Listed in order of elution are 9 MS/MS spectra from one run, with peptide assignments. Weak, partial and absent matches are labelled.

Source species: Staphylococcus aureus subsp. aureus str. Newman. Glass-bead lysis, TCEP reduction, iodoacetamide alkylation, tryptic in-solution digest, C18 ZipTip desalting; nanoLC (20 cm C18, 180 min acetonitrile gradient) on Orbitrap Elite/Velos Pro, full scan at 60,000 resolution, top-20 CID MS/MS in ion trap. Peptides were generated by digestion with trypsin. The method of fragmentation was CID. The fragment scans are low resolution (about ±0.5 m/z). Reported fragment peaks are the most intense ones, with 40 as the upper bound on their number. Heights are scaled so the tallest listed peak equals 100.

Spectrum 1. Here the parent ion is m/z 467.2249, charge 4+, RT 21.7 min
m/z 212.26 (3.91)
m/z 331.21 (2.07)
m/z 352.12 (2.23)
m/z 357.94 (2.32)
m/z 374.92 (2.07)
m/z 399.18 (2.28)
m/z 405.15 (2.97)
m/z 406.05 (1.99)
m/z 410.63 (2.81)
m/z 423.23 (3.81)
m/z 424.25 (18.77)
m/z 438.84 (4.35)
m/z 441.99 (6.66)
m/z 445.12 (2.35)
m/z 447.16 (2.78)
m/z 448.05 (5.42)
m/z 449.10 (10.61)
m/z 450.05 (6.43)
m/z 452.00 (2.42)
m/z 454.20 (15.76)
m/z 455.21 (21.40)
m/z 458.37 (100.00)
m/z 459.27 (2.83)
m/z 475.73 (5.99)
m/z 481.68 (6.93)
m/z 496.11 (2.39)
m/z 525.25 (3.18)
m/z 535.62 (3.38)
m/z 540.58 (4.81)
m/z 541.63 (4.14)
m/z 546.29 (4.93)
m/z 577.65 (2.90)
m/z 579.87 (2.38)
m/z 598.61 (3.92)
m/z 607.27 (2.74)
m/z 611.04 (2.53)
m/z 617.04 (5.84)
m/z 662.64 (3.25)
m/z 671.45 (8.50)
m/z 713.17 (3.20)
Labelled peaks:
mz,ion
212.26,y2
424.25,y4
525.25,y5
671.45,b11^2
Rank 1: QDHPHAHYINQTPDGK(+8.01) (75%)

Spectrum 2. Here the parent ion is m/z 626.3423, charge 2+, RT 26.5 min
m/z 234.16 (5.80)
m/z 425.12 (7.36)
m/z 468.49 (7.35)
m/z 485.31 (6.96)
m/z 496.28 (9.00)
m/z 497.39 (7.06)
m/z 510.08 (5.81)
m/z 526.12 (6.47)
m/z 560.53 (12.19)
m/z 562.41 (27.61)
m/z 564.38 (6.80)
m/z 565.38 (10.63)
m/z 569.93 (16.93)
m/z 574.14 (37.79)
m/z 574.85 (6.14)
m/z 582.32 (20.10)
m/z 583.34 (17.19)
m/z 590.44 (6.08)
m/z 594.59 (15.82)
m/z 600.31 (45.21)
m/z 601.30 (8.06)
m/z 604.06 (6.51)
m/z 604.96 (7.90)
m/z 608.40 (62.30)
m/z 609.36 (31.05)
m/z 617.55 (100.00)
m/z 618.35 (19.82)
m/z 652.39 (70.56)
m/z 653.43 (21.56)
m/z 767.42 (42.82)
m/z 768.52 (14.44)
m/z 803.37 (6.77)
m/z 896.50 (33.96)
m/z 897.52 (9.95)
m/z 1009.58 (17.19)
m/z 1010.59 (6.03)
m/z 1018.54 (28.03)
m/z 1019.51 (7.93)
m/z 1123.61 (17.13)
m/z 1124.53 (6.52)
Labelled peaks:
mz,ion
496.28,y4
652.39,y6
767.42,y7
896.50,y8
1009.58,y9
1123.61,y10
562.41,y10^2
485.31,b4
600.31,b5
582.32,b5-H2O
617.55,parent-H2O^2
601.30,b5+i
653.43,y6+i
768.52,y7+i
897.52,y8+i
1010.59,y9+i
1124.53,y10+i
Rank 1: KNIEN(+0.98)GVAHIR (99%)

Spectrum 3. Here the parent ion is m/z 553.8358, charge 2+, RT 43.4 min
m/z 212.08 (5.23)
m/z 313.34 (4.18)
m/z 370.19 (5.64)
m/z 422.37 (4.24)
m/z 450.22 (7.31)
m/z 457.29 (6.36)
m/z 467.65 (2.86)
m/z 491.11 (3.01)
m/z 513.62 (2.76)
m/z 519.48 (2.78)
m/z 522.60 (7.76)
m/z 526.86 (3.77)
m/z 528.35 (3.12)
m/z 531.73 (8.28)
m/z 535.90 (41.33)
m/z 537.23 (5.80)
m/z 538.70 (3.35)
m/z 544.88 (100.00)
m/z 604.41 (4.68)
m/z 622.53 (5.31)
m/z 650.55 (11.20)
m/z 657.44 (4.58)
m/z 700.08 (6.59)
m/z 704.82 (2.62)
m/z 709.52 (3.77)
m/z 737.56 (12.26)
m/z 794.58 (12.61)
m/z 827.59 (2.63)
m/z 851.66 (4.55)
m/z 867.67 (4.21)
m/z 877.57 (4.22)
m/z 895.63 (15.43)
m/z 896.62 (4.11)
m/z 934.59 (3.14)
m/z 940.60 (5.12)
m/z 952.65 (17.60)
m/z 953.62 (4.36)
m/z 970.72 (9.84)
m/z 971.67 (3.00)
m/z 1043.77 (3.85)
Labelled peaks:
mz,ion
212.08,y2
313.34,y3
370.19,y4
457.29,y5
657.44,y7
827.59,y9
940.60,y10
450.22,b4
537.23,b5
650.55,b6
737.56,b7
794.58,b8
895.63,b9
952.65,b10
519.48,b5-H2O
877.57,b9-H2O
934.59,b10-H2O
422.37,a4
622.53,a6
709.52,a7
867.67,a9
544.88,parent-H2O^2
896.62,b9+i
953.62,b10+i
Rank 1: R(+10.01)LGISLSGTGK(+8.01) (99%)

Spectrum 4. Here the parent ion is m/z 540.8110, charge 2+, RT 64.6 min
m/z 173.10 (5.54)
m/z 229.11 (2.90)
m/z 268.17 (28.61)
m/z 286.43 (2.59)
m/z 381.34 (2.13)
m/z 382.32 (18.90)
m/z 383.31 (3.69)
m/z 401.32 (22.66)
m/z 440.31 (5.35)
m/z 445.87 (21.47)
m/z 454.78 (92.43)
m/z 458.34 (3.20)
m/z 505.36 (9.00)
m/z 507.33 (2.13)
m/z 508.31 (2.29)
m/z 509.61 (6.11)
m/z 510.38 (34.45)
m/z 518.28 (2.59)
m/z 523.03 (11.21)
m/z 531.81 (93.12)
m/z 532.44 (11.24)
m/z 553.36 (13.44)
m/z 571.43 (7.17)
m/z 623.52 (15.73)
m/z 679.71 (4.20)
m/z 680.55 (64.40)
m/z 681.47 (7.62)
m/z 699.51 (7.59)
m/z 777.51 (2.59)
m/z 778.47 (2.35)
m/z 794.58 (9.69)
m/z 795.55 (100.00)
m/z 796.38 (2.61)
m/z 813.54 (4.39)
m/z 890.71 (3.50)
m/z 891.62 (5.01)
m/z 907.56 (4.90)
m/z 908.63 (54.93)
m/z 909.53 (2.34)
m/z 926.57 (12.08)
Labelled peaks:
mz,ion
382.32,y3
510.38,y4
623.52,y5
680.55,y6
795.55,y7
908.63,y8
454.78,y8^2
505.36,y9^2
173.10,b2
401.32,b4
458.34,b5
571.43,b6
699.51,b7
813.54,b8
926.57,b9
777.51,y7-H2O
890.71,y8-H2O
891.62,y8-NH3
445.87,y8-H2O^2
440.31,b5-H2O
553.36,b6-H2O
268.17,b3-H2O or y2
531.81,parent-H2O^2
796.38,y7+i
Rank 1: ATIDGLQNLK(+8.01) (99%)

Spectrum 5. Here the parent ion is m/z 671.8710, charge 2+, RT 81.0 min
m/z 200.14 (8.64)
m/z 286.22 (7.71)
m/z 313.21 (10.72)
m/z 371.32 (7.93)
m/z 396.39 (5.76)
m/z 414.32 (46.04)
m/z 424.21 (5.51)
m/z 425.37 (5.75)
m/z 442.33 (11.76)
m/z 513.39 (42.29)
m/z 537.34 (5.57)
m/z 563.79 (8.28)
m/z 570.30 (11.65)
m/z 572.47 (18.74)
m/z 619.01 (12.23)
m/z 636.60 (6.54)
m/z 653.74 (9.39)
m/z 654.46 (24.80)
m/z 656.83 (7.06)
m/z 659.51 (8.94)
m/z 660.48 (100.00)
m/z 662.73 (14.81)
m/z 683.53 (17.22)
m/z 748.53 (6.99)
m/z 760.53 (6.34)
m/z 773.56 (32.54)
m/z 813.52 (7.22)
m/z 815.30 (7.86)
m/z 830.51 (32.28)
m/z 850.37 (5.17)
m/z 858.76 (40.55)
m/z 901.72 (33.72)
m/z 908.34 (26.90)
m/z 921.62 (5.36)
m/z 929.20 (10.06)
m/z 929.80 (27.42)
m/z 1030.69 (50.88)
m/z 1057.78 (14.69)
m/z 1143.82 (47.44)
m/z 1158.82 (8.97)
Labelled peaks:
mz,ion
286.22,y2
414.32,y3
513.39,y4
660.48,y5
773.56,y6
901.72,y7
1030.69,y8
1143.82,y9
572.47,y9^2
636.60,y10^2
200.14,b2
313.21,b3
442.33,b4
570.30,b5
683.53,b6
830.51,b7
929.80,b8
1057.78,b9
1158.82,b10
396.39,y3-H2O
424.21,b4-H2O
425.37,b4-NH3
813.52,b7-NH3
662.73,parent-H2O^2
Rank 1: AQIEQIFVQTR(+10.01) (99%)

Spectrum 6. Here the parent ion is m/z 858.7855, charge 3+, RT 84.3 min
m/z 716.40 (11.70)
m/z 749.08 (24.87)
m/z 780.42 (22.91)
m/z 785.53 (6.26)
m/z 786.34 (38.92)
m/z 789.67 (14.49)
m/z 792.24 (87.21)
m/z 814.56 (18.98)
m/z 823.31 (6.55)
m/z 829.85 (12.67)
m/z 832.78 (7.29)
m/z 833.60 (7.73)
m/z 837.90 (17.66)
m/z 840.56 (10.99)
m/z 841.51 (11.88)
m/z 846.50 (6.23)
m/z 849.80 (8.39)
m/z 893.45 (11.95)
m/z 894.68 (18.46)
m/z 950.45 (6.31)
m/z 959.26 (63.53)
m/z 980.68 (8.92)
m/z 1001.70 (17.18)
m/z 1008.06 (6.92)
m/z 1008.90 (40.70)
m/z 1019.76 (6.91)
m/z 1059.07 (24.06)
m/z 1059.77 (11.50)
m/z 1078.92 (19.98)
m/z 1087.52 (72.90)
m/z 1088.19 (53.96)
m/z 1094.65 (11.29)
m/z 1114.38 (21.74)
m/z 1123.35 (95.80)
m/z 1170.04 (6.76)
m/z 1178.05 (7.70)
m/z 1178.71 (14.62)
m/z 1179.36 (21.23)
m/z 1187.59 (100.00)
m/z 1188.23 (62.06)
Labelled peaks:
mz,ion
789.67,y7
1001.70,y9
716.40,y13^2
837.90,y15^2
894.68,y16^2
959.26,y17^2
1008.90,y18^2
1059.07,y19^2
1087.52,y20^2
1123.35,y21^2
1187.59,y22^2
792.24,y22^3
893.45,b17^2
Rank 1: SIEAGTVEINEAGR(+10.01)K(+8.01)PDLPFGGYK(+8.01) (99%)

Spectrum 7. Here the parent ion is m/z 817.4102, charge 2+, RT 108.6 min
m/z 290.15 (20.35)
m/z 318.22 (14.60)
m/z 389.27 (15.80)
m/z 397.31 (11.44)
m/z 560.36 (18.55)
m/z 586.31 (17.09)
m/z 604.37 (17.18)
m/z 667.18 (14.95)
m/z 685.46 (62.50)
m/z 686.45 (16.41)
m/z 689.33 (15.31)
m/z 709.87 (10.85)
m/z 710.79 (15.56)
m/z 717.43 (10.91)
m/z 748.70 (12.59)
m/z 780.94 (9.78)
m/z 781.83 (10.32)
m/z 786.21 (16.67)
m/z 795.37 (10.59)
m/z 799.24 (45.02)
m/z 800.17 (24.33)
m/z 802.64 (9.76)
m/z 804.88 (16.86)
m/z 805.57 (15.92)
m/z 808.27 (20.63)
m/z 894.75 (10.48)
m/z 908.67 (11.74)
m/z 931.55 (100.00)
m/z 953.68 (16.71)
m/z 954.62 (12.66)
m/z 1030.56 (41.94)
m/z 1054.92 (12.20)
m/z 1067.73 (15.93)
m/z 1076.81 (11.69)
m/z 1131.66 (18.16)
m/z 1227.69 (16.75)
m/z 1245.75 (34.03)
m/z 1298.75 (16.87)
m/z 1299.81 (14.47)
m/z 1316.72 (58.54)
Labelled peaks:
mz,ion
397.31,y3
560.36,y4
689.33,y5
931.55,y7
1030.56,y8
1131.66,y9
1245.75,y10
1316.72,y11
318.22,b2
389.27,b3
604.37,b5
1227.69,y10-H2O
1298.75,y11-H2O
586.31,b5-H2O
685.46,b6-H2O
290.15,a2
1299.81,y11-H2O+i
Rank 1: (+57.02)-LFANTVIEEYSYK (60%)

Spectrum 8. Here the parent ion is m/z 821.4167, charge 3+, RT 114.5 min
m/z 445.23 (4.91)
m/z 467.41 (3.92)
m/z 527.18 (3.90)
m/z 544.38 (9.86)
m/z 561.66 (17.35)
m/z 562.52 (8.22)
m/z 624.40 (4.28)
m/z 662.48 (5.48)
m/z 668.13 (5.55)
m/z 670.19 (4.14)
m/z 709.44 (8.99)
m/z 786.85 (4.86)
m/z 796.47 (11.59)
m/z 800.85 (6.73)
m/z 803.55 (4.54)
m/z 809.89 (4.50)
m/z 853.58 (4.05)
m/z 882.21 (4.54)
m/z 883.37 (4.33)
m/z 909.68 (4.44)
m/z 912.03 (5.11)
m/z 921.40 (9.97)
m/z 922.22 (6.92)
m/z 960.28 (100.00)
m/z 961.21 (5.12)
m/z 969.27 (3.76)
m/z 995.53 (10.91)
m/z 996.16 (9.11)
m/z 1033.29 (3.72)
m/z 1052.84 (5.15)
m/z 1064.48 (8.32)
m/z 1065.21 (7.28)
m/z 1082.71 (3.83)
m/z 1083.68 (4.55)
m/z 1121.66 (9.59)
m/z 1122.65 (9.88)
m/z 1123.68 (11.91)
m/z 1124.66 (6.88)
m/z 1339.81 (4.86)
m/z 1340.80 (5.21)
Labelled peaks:
mz,ion
467.41,y4
709.44,y7
796.47,y8
909.68,y9
668.13,y13^2
960.28,y18^2
995.53,y19^2
544.38,b5
445.23,a4
Rank 1: VNC(+57.02)VAPGPFWSPLQISGGQPQSK(+8.01) (90%)

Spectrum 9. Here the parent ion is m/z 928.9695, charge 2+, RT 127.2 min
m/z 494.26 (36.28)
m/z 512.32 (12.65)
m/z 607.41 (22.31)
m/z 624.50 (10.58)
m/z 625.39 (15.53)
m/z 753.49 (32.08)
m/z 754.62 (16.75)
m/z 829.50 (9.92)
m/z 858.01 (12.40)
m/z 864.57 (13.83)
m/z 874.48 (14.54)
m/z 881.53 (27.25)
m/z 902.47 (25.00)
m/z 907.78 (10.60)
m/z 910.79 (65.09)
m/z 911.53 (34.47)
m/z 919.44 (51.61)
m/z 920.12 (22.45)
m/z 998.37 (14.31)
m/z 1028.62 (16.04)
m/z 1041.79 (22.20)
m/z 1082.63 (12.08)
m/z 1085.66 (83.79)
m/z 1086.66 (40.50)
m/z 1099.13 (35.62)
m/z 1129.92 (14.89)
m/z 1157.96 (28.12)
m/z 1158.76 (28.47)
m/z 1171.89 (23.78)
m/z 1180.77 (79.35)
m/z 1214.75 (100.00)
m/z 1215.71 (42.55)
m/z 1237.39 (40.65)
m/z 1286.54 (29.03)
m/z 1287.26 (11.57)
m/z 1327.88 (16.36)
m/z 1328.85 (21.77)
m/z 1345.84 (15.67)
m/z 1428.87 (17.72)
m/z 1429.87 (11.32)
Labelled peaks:
mz,ion
494.26,y4
753.49,y6
881.53,y7
1028.62,y8
1085.66,y9
1214.75,y10
1327.88,y11
1428.87,y12
607.41,y5-H2O
512.32,b5-NH3
624.50,b6-H2O
625.39,y5 or b6-NH3
864.57,y7-NH3 or y15^2
919.44,parent-H2O^2
754.62,y6+i
1086.66,y9+i
1215.71,y10+i
1429.87,y12+i
Rank 1: QGIETIEGFQQMFVTK with an M+1 precursor (99%)